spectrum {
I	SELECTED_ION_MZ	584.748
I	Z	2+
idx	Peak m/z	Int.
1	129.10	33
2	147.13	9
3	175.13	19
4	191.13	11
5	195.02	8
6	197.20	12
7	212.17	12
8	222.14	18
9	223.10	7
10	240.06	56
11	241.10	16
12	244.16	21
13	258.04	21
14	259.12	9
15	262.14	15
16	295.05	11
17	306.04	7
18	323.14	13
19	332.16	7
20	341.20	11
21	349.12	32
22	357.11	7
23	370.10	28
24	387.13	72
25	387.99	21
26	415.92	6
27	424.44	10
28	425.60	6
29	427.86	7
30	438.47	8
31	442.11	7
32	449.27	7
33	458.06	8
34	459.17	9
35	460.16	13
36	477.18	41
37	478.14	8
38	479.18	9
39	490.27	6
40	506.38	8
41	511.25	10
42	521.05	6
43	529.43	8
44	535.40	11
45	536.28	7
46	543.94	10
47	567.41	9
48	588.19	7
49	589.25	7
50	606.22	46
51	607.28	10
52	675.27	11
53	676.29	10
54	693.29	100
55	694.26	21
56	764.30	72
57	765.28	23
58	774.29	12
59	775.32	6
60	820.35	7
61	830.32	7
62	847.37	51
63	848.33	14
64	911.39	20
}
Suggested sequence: EQM(ox)ASEQSSR
Estimated probability: 99%
Monoisotopic mass: 1167.4826 Da; Organism: Rattus norvegicus; Neutral mass: 1167.481 Da; Stretches of unproven order: E1-Q2
Labelled peaks: 175.13 y1; 240.06 b2-H2O; 258.04 b2; 262.14 y2; 332.16 y3-NH3; 349.12 y3; 387.13 b3-H2O; 458.06 b4-H2O; 459.17 b4-NH3 or y4-H2O; 460.16 y4-NH3; 477.18 y4; 478.14 y4+i; 588.19 y5-H2O; 606.22 y5; 607.28 y5+i; 675.27 y6-H2O or b6-NH3; 693.29 y6; 694.26 y6+i; 764.30 y7; 765.28 y7+i; 820.35 b7; 911.39 y8

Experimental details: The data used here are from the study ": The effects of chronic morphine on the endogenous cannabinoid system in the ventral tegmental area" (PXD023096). The sample originates from Rattus norvegicus. Sample details: strain: Sprague Dawley; material: ventral tegmental area tissue; extract: RIPA lysate, SDS-PAGE in-gel trypsin digest. Spectrometer: Orbitrap Fusion Lumos. MS2 resolution: low (0.5 m/z tolerance).